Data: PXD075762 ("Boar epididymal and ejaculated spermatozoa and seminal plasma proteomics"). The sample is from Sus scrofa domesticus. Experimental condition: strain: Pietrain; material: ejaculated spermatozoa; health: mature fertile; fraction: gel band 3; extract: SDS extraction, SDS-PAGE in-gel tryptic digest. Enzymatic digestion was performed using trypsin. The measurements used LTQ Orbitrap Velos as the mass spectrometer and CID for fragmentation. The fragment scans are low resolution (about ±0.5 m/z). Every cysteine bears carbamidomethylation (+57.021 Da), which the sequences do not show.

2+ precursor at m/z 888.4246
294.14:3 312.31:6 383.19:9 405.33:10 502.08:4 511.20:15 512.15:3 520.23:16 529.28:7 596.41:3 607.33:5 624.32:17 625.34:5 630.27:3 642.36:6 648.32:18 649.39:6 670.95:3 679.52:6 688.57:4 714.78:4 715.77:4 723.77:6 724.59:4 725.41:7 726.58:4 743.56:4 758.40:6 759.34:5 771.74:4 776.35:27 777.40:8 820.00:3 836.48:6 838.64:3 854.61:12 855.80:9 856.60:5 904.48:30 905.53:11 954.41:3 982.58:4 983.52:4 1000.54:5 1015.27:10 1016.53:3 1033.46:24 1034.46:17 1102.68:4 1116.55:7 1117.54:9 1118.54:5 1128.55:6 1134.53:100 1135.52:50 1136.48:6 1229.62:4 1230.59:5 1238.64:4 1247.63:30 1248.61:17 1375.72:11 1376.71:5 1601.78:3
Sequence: ESLAQITEQQQDTER [99%]
Mods: none
Theoretical neutral mass: 1774.8333 Da
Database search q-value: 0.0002
Precursor neutral mass: 1774.835 Da
Stretches of unproven order: E1-L3, T13-E14
Annotated peaks:
294.14 3 ?
312.31 6 b3-H2O
383.19 9 b4-H2O
405.33 10 y3
502.08 4 ?
511.20 15 b5-H2O
512.15 3 b5-H2O+i
520.23 16 y4
529.28 7 b5
596.41 3 ?
607.33 5 ?
624.32 17 b6-H2O
625.34 5 ?
630.27 3 y5-H2O
642.36 6 b6
648.32 18 y5
649.39 6 y5+i
670.95 3 ?
679.52 6 ?
688.57 4 y11²⁺
714.78 4 ?
715.77 4 ?
723.77 6 y12²⁺
724.59 4 ?
725.41 7 b7-H2O
726.58 4 b7-H2O+i
743.56 4 b7
758.40 6 y6-H2O
759.34 5 ?
771.74 4 ?
776.35 27 y6
777.40 8 y6+i
820.00 3 ?
836.48 6 ?
838.64 3 ?
854.61 12 ?
855.80 9 ?
856.60 5 ?
904.48 30 y7
905.53 11 y7+i
954.41 3 ?
982.58 4 b9-H2O
983.52 4 ?
1000.54 5 b9
1015.27 10 ?
1016.53 3 y8-NH3
1033.46 24 y8
1034.46 17 y8+i
1102.68 4 ?
1116.55 7 y9-H2O
1117.54 9 y9-NH3
1118.54 5 y9-NH3+i
1128.55 6 b10
1134.53 100 y9
1135.52 50 y9+i
1136.48 6 ?
1229.62 4 y10-H2O
1230.59 5 y10-NH3
1238.64 4 b11-H2O
1247.63 30 y10
1248.61 17 y10+i
1375.72 11 y11
1376.71 5 y11+i
1601.78 3 b14